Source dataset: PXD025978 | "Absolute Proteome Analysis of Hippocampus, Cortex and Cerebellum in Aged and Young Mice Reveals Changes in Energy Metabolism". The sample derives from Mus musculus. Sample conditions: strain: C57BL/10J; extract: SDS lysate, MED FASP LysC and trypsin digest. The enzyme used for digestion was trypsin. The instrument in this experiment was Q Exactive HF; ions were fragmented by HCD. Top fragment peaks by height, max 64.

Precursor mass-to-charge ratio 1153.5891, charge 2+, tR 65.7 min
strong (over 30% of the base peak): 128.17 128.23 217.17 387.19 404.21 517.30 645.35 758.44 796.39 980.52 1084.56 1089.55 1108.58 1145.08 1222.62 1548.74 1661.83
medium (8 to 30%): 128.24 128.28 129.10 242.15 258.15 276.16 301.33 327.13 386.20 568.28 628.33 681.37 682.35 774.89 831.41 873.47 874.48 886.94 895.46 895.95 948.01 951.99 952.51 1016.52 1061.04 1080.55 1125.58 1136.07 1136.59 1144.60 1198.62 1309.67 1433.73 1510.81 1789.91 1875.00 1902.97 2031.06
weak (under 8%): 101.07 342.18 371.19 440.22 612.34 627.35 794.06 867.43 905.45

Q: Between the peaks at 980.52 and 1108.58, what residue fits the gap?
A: With a residue mass of 128.06, glutamine (Q) matches the gap of 128.06.

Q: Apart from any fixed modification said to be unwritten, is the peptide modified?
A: No, none.

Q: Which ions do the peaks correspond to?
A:
- a2, 101.07
- y1-H2O, 129.10
- IQ internal, 242.15
- y2-H2O, 258.15
- y2, 276.16
- PND internal, 327.13
- LQE internal, 371.19
- y3-H2O, 386.20
- y3-NH3, 387.19
- y3, 404.21
- y4, 517.30
- PNDIQ internal, 568.28
- y5-H2O, 627.35
- y5-NH3, 628.33
- y5, 645.35
- b7, 681.37
- PEIRDA internal, 682.35
- y6, 758.44
- b15(2+), 774.89
- b8, 796.39
- b16(2+), 831.41
- b9, 867.43
- y7, 873.47
- b17-NH3(2+), 886.94
- b17(2+), 895.46
- b17(2+) M+1, 895.95
- y16(2+), 948.01
- b18(2+), 951.99
- b10, 980.52
- y18(2+), 1061.04
- b20(2+), 1080.55
- y9, 1084.56
- y19(2+), 1089.55
- b11, 1108.58
- precursor-H2O(2+), 1144.60
- precursor-NH3(2+), 1145.08
- y10, 1198.62
- b12, 1222.62
- b14, 1433.73
- y13, 1510.81
- b15, 1548.74
- b16, 1661.83
- b17, 1789.91
- b18, 1902.97
- b19, 2031.06

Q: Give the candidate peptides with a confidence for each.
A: GAGPEIRDAIQNPNDIQLQEK - confident, 99%

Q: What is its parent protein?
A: CYFIP-related Rac1 interactor A (Cyria, Q8BHZ0), residues 57 to 77.

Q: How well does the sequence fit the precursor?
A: Referenced to the computed m/z of 1153.5904, the error is -1.1 ppm.